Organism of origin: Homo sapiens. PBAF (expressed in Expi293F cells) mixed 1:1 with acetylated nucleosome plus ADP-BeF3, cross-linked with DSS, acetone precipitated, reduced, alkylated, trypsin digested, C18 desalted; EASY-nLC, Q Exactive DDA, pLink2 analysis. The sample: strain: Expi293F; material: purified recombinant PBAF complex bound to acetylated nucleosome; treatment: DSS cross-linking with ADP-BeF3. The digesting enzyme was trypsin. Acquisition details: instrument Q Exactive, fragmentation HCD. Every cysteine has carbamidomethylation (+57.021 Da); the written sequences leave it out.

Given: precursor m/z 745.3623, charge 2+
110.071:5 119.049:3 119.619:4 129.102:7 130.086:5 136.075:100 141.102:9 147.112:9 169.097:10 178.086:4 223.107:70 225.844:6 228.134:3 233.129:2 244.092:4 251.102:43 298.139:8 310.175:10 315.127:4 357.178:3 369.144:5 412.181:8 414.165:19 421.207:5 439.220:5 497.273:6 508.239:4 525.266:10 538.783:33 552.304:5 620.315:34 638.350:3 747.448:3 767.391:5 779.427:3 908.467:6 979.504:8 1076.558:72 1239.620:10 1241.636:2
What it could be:
- SYYPAENLIEYK (confident)
Modifications: none
Theoretical neutral mass: 1488.7137 Da
Error: -2.4 ppm
Share of listed intensity explained: 91%
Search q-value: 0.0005
Protein: PHD finger protein 10 (PHF10, Q8WUB8)
Residues: 67-78
Measured neutral mass: 1488.710 Da
Peptide ends: one end was not made by the enzyme
Residues whose order the peaks leave open: S1-Y2, N7-L8
Peak identities: y1-18 (129.102), y1-17 (130.086), imm. Y (136.075), internal PA-28 (141.102), y1 (147.112), internal PA (169.097), a2 (223.107), internal NL (228.134), internal EN (244.092), b2 (251.102), internal PAE (298.139), y2 (310.175), internal AEN (315.127), internal ENL (357.178), internal PAEN (412.181), b3 (414.165), y3-18 (421.207), y3 (439.220), internal PAENL (525.266), y9(2+) (538.783), y4 (552.304), y10(2+) (620.315), internal PAENLI (638.350), y6 (779.427), y7 (908.467), y8 (979.504), y9 (1076.558), y10 (1239.620)